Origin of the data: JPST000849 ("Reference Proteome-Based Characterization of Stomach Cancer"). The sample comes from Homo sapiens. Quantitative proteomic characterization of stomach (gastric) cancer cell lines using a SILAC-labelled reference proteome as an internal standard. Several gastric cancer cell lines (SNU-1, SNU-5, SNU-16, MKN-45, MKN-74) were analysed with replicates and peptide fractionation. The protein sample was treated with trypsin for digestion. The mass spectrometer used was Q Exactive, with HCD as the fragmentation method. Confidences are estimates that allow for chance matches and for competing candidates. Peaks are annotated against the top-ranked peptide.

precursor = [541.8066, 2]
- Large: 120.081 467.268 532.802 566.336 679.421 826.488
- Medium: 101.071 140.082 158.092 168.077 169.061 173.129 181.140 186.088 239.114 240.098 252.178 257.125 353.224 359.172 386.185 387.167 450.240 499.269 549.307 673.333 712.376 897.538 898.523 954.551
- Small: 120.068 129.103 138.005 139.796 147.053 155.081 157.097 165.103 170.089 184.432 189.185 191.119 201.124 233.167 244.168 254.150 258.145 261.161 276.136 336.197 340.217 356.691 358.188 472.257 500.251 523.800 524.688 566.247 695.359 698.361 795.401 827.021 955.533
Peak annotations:
* 181.140 = y(1)
* 252.178 = y(2)
* 353.224 = y(3)
* 467.268 = y(4)
* 566.336 = y(5)
* 679.421 = y(6)
* 340.217 = y(6)^2+
* 826.488 = y(7)
* 954.551 = y(9)
* 186.088 = b(2)
* 257.125 = b(3)
* 336.197 = y(3)-NH3
* 450.240 = y(4)-NH3
* 549.307 = y(5)-NH3
* 168.077 = b(2)-H2O
* 169.061 = b(2)-NH3
* 239.114 = b(3)-H2O
* 240.098 = b(3)-NH3
* 386.185 = b(4)-H2O
* 387.167 = b(4)-NH3
* 499.269 = b(5)-H2O
* 500.251 = b(5)-NH3
* 712.376 = b(7)-H2O
* 101.071 = a(1)
* 158.092 = a(2)
* 532.802 = p-H2O^2+
* 233.167 = internal-FL-CO
* 261.161 = internal-FL
* 276.136 = internal-GAF
* 120.081 = immonium F
Leading candidate: QGAFLVNTAR(+6.02)
How sure: 0.99
Modifications: a heavy SILAC label on R10 | Formula: C41[13C]6H77N15O14 | Mass error: +1.0 ppm | Intensity explained: 79% | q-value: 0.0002 | Protein: C-terminal-binding protein 1 (CTBP1, Q13363) | Position in protein: 257-266 | Taxon: Homo sapiens | Observed mass: 1081.599 Da | Residues the ladder does not order: none